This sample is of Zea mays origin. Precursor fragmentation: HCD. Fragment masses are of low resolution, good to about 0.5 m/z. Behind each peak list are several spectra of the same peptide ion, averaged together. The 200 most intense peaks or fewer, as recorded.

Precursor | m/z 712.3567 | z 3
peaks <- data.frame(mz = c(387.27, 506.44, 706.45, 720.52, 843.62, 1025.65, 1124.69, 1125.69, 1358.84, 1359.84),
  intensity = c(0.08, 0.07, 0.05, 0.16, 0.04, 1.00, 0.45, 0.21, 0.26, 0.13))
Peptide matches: {"GADFGELSPHVFAIADVAYR": "60%"}
Annotated peaks: b10²⁺ at 506.44, p-H2O³⁺ at 706.45, y9 at 1025.65, y10 at 1124.69, y10+i at 1125.69, y12 at 1358.84, y12+i at 1359.84